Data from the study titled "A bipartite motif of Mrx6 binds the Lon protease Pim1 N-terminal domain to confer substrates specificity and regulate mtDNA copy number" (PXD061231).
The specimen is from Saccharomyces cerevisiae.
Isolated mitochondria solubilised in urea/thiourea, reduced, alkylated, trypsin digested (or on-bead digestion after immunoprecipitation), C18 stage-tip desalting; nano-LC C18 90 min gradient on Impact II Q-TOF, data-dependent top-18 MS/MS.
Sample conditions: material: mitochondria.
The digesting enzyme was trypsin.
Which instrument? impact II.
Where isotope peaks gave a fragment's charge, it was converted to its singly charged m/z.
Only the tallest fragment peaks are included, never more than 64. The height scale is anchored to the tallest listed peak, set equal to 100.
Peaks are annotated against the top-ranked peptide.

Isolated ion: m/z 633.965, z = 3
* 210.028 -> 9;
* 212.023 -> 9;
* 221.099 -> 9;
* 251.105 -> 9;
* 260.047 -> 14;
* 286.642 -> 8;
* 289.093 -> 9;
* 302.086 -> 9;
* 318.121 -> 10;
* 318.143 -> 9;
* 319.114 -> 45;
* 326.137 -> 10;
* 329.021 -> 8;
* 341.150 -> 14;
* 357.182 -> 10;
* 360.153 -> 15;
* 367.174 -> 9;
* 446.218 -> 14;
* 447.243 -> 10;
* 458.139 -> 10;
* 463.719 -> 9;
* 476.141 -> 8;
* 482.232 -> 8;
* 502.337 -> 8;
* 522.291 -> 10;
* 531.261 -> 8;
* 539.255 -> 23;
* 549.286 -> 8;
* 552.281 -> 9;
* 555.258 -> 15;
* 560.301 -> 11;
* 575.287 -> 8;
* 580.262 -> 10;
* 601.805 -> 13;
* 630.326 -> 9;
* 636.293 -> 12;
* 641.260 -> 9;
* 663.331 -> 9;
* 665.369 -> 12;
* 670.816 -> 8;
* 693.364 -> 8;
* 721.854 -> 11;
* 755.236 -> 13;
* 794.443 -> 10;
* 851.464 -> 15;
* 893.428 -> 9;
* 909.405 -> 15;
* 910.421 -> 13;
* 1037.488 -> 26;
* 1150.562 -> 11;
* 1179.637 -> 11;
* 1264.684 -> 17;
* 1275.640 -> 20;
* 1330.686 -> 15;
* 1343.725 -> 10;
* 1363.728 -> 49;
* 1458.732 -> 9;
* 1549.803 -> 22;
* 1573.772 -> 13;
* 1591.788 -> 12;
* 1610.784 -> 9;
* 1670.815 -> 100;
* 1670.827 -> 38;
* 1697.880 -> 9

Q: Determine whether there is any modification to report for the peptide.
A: None.

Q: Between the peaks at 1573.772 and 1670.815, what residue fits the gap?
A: Observed difference: 97.043. Matching residue: proline (P). Residue mass: 97.053.

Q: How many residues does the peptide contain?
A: Residue count: 17.

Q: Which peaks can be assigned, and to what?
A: y5 = 502.337, y11^2+ = 630.326, b6 = 641.260, y7 = 794.443, y8 = 851.464, y16^2+ = 893.428, y12 = 1330.686, y13 = 1458.732, y14 = 1573.772, y15 = 1670.815

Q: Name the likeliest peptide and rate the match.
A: NDPDQAFNFGEYGGLKK
How sure: almost certain, 99%

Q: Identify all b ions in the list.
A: b6.

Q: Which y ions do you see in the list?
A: y5, y7, y8, y11, y12, y13, y14, y15 and y16.

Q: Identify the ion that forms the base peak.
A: The m/z 1670.815 peak is y15, meaning the last 15 residues (PDQAFNFGEYGGLKK), charge 1+.